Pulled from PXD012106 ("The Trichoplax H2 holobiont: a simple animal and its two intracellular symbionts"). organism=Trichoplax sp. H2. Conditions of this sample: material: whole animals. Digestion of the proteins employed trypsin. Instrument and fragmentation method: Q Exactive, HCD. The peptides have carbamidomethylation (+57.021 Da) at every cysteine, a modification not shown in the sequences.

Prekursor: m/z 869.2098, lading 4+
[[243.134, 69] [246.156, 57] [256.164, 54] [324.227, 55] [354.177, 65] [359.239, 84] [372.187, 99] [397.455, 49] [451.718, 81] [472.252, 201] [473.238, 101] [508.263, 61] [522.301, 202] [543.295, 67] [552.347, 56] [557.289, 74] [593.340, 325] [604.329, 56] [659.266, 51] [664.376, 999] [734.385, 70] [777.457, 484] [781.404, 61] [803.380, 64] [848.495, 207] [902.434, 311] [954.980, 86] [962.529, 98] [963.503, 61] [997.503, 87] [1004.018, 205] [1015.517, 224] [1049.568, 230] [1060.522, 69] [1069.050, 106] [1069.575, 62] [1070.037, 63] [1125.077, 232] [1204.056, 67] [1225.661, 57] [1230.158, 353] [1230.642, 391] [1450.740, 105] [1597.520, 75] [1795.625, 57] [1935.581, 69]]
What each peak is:
246.16: y2
359.24: y3
522.30: y4
593.34: y5
664.38: y6
777.46: y7
848.50: y8
962.53: y9
1049.57: y10
1450.74: y13
1004.02: y18²⁺
1125.08: y20²⁺
1230.16: y22²⁺
372.19: b4
473.24: b5
902.43: b9
451.72: b9²⁺
1015.52: b10
508.26: b10²⁺
1225.66: b12
734.39: b14²⁺
354.18: b4-H2O
997.50: b10-H2O
604.33: b12-H2O²⁺
243.13: internal LE
256.16: internal AIA
324.23: internal LPI
543.30: internal PFGQL
Peptide: ADGKTPFGQLPILEVDDKVLCQSNAIAAYLAR
Confidence: 0.99
Formula: C154H249N41O48S
Precursor mass error: +2.2 ppm
Explained intensity: 75%
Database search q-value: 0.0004
Precursor neutral mass: 3472.810 Da
Order not shown by the fragments: A1-K4, P6-Q9, P11-I12, L13-E14, V15-V19, L20-Q22, A31-R32